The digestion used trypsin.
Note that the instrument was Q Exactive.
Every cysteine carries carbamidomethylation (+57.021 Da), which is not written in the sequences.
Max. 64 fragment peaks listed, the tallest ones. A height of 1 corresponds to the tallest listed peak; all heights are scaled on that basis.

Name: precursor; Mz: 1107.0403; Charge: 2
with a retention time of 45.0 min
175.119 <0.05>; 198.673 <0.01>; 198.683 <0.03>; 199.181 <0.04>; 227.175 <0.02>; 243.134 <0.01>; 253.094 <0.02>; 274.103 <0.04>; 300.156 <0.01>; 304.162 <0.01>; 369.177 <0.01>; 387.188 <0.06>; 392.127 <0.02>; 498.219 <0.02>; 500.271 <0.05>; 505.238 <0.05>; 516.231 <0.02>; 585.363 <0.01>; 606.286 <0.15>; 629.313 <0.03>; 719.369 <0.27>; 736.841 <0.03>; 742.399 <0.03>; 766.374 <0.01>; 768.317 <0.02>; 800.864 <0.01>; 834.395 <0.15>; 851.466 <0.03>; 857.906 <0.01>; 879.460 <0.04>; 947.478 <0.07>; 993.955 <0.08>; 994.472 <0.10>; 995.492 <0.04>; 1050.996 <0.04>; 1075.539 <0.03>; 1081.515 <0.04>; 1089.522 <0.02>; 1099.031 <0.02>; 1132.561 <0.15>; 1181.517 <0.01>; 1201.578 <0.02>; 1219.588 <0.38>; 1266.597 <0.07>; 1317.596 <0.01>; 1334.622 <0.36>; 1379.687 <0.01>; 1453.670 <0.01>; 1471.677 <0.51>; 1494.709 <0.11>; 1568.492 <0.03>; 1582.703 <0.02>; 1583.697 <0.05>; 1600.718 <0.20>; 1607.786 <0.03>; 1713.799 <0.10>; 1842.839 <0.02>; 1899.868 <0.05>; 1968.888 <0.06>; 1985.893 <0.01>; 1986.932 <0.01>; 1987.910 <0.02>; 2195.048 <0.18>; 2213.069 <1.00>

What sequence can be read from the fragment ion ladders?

Taking the precursor at m/z 1107.0403 with its charge of 2+, we get a neutral mass of 2212.066 Da.

y ions in order from the C-terminus, measured from water plus a proton (19.018):
y1 175.119: +156.101 = R
y2 304.162: +129.043 = E
y4 505.238: +201.076 = a gap that may be N + S (this step gives no order)
y5 606.286: +101.048 = T
y6 719.369: +113.083 = L/I
y7 834.395: +115.026 = D
y8 947.478: +113.083 = L/I
y9 1075.539: +128.061 = Q
y10 1132.561: +57.022 = G
y11 1219.588: +87.027 = S
y12 1334.622: +115.034 = D
y13 1471.677: +137.055 = H
y14 1600.718: +129.041 = E
y15 1713.799: +113.081 = L/I
y16 1842.839: +129.040 = E
y17 1899.868: +57.029 = G
Subtracting the last y ion from MH+: 313.21 = a gap, not read here

The b ladder begins at 1.007 (a proton) and is read from the N-terminus:
b2 227.175: +226.168 = tentatively L/I + L/I
b? 500.271: +273.096 = a gap that may be C(+57.02) + L/I, or S + W (this step gives no order)
b? 742.399: +242.128 = a gap that may be E + L/I, or K + N (this step gives no order)
b? 879.460: +137.061 = H
b? 1081.515: +202.055 = a gap that may be D + S (this step gives no order)
b? 1266.597: +185.082 = a gap that may be A + N, or G + Q (this step gives no order)
b? 1379.687: +113.090 = L/I
b? 1494.709: +115.022 = D
b? 1607.786: +113.077 = L/I

Joining the ladders at b 227.175 and y 1899.868: 87.04 = S

Result: <gap 226.168>SGELEHDSGQLDLT<gap 201.076>ER, incomplete where a mass is shown. Leu and Ile weigh the same, so both are written L.

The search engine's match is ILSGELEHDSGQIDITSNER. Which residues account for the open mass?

IL accounts for the 226.168 gap (calc. 226.168).
SN accounts for the 201.076 gap (calc. 201.075).
Whole peptide: calculated 2212.061 Da, measured 2212.066.

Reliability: 0.99
Annotated peaks: y1 175.119 | a2 199.181 | b2 227.175 | EL internal 243.134 | HD internal 253.094 | SGE internal 274.103 | GEL internal 300.156 | y2 304.162 | LSGE internal 387.188 | b5 500.271 | y4 505.238 | y5 606.286 | y6 719.369 | b7 742.399 | y14^2+ 800.864 | y7 834.395 | a8 851.466 | b8 879.460 | y8 947.478 | y18^2+ 993.955 | y9 1075.539 | b10 1081.515 | y10 1132.561 | y11-H2O 1201.578 | y11 1219.588 | b12 1266.597 | y12-NH3 1317.596 | y12 1334.622 | b13 1379.687 | y13-H2O 1453.670 | y13 1471.677 | b14 1494.709 | y14-H2O 1582.703 | y14-NH3 1583.697 | y14 1600.718 | b15 1607.786 | y15 1713.799 | y16 1842.839 | y17 1899.868 | y18-H2O 1968.888 | prec 2213.069